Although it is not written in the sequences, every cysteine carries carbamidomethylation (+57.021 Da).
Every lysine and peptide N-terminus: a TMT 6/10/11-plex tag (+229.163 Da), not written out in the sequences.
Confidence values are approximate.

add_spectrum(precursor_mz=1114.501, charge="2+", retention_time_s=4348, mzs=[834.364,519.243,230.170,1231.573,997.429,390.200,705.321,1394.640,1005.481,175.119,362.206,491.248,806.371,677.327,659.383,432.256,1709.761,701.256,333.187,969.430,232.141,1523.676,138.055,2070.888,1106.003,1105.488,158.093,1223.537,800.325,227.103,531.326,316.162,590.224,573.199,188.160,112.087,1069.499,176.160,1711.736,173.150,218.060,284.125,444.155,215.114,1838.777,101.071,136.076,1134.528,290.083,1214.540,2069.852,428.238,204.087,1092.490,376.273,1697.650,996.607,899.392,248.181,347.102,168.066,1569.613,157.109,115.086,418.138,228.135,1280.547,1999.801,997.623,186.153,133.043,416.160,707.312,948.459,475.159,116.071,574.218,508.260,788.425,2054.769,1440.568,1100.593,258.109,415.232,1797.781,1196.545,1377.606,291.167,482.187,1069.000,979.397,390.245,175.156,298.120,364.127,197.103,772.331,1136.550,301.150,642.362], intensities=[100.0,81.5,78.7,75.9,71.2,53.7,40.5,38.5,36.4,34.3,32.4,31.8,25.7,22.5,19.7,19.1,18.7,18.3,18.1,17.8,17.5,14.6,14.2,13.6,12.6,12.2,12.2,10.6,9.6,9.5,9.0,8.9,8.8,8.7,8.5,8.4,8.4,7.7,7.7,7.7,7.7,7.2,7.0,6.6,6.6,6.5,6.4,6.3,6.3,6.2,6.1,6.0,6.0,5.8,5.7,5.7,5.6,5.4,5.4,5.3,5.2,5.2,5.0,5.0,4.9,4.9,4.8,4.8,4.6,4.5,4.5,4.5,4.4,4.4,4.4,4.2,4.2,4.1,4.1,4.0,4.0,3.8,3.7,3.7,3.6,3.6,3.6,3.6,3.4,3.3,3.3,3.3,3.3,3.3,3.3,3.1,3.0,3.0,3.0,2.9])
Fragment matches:
101.071 → immonium Q
112.087 → immonium R-17
133.043 → immonium C(cam)
136.076 → immonium Y
157.109 → y1-18
158.093 → y1-17
175.119 → y1
215.114 → y2-17
218.060 → internal GC
227.103 → internal PE
228.135 → internal QV
230.170 → intact tag
232.141 → y2
258.109 → internal EQ
284.125 → internal PEG
290.083 → internal CE
316.162 → y3-17
333.187 → y3
347.102 → internal EGC
362.206 → a1
390.200 → b1
415.232 → y4-17
418.138 → internal CEQ
432.256 → y4
444.155 → internal PEGC
475.159 → internal GCEQ
491.248 → a2
519.243 → b2
531.326 → y5
573.199 → internal PEGCE
642.362 → y6-17
659.383 → y6
677.327 → a3
701.256 → internal PEGCEQ
705.321 → b3
788.425 → y7
806.371 → a4
834.364 → b4
948.459 → y8
969.430 → a5
997.429 → b5
1005.481 → y9
1105.488 → precursor-18^2+
1106.003 → precursor-17^2+
1134.528 → y10
1214.540 → y11-17
1223.537 → b7
1231.573 → y11
1280.547 → b8
1377.606 → y12-17
1394.640 → y12
1440.568 → b9
1523.676 → y13
1569.613 → b10
1709.761 → y14
1838.777 → y15
Putative peptide: CEWEYPEGCEQVVTGR
ID confidence: 0.99
PTMs: only the fixed ones
Elemental formula: C92[13C]4H143N24[15N]O32S2
Calculated mass: 2226.9877 Da
Explained intensity: 82%
Bond coverage: 15 of 15
Observed mass: 2226.987 Da
Order not fixed by the main ion series: none

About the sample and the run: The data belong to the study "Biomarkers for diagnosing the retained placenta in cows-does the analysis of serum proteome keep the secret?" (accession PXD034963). organism=Bos taurus. Protease: trypsin. Data acquired on Q Exactive.